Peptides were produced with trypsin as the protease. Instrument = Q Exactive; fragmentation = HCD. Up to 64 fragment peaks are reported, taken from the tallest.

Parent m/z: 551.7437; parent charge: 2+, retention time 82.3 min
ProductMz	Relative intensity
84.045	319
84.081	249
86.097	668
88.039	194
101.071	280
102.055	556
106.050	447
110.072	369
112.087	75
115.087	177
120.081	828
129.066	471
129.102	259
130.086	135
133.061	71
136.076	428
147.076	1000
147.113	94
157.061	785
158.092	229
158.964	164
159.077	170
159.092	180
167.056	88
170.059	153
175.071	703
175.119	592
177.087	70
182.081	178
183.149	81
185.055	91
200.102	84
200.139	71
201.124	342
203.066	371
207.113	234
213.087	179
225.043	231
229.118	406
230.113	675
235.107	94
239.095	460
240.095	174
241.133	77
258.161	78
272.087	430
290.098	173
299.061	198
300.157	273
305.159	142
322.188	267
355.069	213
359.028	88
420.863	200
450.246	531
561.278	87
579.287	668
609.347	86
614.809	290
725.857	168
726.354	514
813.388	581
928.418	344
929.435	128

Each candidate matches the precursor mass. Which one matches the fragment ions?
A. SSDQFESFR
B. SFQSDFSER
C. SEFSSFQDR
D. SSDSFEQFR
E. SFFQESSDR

Which one? D, SSDSFEQFR. Ion types: b and y; matched: 6 for A, 2 for B, 1 for C, 9 for D and 2 for E.

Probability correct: 0.99
Ion assignments:
175.119 y1
322.188 y2
450.246 y3
579.287 y4
726.354 y5
813.388 y6
928.418 y7
175.071 b2
290.098 b3
158.092 y1-NH3
305.159 y2-NH3
561.278 y4-H2O
157.061 b2-H2O
272.087 b3-H2O
147.076 a2
185.055 int(SD-H2O)
203.066 int(SD)
207.113 int(SF-CO)
235.107 int(SF)
84.045 immonium E-H2O
88.039 immonium D
101.071 immonium Q
102.055 immonium E
112.087 immonium R-NH3
120.081 immonium F